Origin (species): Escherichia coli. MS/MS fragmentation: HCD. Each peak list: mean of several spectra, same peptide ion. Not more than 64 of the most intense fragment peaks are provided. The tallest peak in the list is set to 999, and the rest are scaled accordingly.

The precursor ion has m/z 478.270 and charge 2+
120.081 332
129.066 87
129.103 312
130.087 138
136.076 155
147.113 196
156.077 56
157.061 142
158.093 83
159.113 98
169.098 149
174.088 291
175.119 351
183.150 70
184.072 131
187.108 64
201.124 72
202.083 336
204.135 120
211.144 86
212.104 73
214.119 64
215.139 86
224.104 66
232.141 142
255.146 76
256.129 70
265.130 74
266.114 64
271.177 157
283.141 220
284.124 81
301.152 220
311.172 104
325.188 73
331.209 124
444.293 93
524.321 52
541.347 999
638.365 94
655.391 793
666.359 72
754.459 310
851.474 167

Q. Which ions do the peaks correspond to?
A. 541.347 -> y5; 655.391 -> y6; 175.119 -> y1; 202.083 -> b2; 754.459 -> y7; 174.088 -> a2; 283.141 -> b3-H2O; 301.152 -> b3; 271.177 -> y5++; 169.098 -> int SV-H2O; 232.141 -> y2; 184.072 -> b2-H2O; 331.209 -> y3; 311.172 -> int VNP; 159.113 -> int SV-CO; 638.365 -> y6-NH3; 444.293 -> y4; 211.144 -> int PL; 158.093 -> y1-NH3; 284.124 -> b3-NH3; 212.104 -> int NP; 325.188 -> int NPL; 183.150 -> int PL-CO; 214.119 -> int VN; 187.108 -> int SV; 524.321 -> y5-NH3

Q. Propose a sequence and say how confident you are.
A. NSVNPLVGR
How sure: almost certain

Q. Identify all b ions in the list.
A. b2 and b3.